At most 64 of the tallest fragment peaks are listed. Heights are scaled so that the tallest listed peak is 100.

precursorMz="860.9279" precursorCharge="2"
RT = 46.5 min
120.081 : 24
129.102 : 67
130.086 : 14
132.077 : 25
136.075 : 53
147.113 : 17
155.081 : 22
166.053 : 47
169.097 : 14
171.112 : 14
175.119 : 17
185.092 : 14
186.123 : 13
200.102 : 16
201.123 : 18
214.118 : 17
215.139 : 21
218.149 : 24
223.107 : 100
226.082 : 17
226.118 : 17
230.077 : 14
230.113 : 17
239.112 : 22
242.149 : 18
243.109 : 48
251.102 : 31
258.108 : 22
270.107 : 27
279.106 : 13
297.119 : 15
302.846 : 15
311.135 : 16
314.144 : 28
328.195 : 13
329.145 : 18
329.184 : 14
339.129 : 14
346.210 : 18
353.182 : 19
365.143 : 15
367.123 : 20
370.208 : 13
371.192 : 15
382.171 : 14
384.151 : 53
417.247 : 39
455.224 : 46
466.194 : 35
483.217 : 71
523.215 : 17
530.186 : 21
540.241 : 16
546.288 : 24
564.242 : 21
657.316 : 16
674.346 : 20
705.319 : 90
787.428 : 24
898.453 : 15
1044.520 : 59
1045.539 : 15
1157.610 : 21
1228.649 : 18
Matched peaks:
147.113 y1 +K
218.149 y2 +A
346.210 y3 +Q
417.247 y4 +A
546.288 y5 +E
674.346 y6 +Q
787.428 y7 +L
1044.520 y9 +EQ
1157.610 y10 +I
1228.649 y11 +A
251.102 b2 +SY
365.143 b3 +N
564.242 b5 +QA
129.102 y1-H2O
130.086 y1-NH3
201.123 y2-NH3
328.195 y3-H2O
329.184 y3-NH3
657.316 y6-NH3
898.453 y8-NH3
223.107 a2
311.135 QEA-H2O internal
314.144 NQA internal
329.145 QEA internal
353.182 IEQ-H2O internal
370.208 QLQ internal
371.192 IEQ internal
136.075 imm(Y)
What it could be:
1. SYNQAIEQLQEAQAK (99%)
Calculated monoisotopic mass: 1719.8428 Da
Mass error: -0.9 ppm
Matched intensity: 46%
Backbone bonds with an ion: 12 of 14
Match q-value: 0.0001
Neutral mass: 1719.841 Da
Termini: one end was not made by the enzyme

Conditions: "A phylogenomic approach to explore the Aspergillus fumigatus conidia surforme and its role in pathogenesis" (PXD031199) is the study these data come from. Experimental condition: material: conidial surface peptides (trypsin shaving); medium: potato dextrose agar. The proteins were cleaved with trypsin. Analysis was carried out on Q Exactive HF.